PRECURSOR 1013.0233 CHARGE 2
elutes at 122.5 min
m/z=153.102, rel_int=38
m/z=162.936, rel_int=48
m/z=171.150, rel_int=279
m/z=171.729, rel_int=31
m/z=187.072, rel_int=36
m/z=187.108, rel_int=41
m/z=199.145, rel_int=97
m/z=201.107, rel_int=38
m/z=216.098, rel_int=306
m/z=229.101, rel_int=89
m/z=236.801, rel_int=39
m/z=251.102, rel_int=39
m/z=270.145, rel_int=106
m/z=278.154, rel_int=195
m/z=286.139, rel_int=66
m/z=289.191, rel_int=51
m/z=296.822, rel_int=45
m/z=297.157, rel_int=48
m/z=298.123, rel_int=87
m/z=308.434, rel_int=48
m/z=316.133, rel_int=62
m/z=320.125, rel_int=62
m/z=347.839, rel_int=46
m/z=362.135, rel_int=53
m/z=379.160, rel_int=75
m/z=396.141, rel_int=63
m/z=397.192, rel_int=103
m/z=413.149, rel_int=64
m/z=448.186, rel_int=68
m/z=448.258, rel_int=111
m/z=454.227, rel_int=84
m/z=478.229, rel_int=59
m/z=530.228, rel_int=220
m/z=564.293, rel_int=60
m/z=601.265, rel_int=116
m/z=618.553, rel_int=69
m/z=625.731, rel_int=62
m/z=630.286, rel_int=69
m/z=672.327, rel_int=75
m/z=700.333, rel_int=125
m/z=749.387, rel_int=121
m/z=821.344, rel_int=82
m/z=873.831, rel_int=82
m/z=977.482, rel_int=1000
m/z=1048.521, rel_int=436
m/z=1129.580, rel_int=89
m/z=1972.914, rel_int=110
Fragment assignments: 171.150 a2; 187.072 int(DA); 187.108 int(VS); 199.145 b2; 201.107 int(PM-CO); 216.098 int(SQ); 229.101 int(PM); 251.102 int(YS); 278.154 y2; 286.139 int(VDA); 298.123 int(PMS-H2O); 316.133 int(PMS); 379.160 int(SQY); 448.258 y4; 478.229 int(VSQY); 530.228 int(PMSVD); 601.265 int(PMSVDA); 749.387 y7; 977.482 y9; 1048.521 y10
Putative IDs:
1) VVSQYSSLLAPMSVDAVMK (prob. 90%)
Formula: C89H149N21O28S2 | Monoisotopic mass: 2024.0322 Da | Explained intensity: 66% | Bond coverage: 6 of 18 | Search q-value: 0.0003 | Measured neutral mass: 2024.032 Da | Order taken from the database: S3-L9, P11-M12, S13-D15, A16-V17, M18-K19

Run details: Experimental condition: organism: Carassius carassius. Proteins were digested with trypsin. Data were collected on Q Exactive.